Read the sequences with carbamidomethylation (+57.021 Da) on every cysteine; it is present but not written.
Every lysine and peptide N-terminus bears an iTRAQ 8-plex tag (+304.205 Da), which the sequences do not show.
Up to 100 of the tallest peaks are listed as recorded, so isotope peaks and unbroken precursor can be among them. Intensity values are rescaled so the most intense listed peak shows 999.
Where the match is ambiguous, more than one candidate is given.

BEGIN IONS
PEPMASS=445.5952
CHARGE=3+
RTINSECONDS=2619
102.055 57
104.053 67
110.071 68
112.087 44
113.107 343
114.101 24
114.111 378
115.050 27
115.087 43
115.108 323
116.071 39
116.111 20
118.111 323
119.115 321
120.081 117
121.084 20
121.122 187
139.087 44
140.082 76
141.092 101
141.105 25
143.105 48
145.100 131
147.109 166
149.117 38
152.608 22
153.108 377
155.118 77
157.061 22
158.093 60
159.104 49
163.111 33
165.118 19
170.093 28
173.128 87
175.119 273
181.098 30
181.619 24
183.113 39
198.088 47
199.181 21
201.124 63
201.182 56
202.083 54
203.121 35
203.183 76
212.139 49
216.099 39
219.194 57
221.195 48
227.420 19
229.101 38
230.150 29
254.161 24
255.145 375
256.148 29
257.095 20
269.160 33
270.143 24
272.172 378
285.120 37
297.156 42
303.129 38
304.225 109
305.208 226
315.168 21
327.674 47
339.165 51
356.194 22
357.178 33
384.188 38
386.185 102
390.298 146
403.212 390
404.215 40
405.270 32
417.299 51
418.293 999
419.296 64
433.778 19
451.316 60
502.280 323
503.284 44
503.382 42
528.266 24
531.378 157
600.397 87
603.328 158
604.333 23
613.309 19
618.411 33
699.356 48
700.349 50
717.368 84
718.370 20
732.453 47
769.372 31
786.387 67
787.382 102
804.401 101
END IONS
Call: LLSNTVMPR [99%]
Elemental formula: C51[13C]7H103N16[15N]O16S | Theoretical neutral mass: 1333.7695 Da | Mass error: -4.3 ppm | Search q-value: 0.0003 | Measured neutral mass: 1333.764 Da
Fragment assignments:
- 104.053: imm(M)
- 112.087: imm(R-NH3)
- 113.107: reporter ion
- 114.111: reporter ion
- 115.108: reporter ion
- 116.111: reporter ion
- 118.111: reporter ion
- 119.115: reporter ion
- 121.122: reporter ion
- 158.093: y_1-NH3
- 173.128: internal-LS-CO
- 175.119: y_1
- 183.113: internal-LS-H2O
- 198.088: internal-NT-H2O
- 201.124: internal-LS
- 202.083: internal-SN
- 216.099: internal-NT
- 229.101: internal-MP
- 254.161: y_2-H2O
- 255.145: y_2-NH3
- 256.148: y_2-NH3 isotope
- 272.172: y_2
- 285.120: internal-SNT-H2O
- 297.156: internal-LSN-H2O
- 303.129: internal-SNT
- 315.168: internal-LSN
- 386.185: y_3-NH3
- 390.298: a_1
- 403.212: y_3
- 404.215: y_3 isotope
- 418.293: b_1
- 419.296: b_1 isotope
- 502.280: y_4
- 503.284: y_4 isotope
- 503.382: a_2
- 531.378: b_2
- 600.397: b_3-H2O
- 603.328: y_5
- 604.333: y_5 isotope
- 618.411: b_3
- 699.356: y_6-H2O
- 700.349: y_6-NH3
- 717.368: y_6
- 718.370: y_6 isotope
- 732.453: b_4
- 786.387: y_7-H2O
- 787.382: y_7-NH3
- 804.401: y_7

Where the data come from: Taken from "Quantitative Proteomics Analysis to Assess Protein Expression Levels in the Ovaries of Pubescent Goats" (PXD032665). Material from Capra hircus was analysed. Recorded for this sample: strain: Anhui white goat; material: ovary; itraq mix: prepubertal and pubertal ovaries. The protease used was trypsin. MS/MS acquired on Q Exactive HF.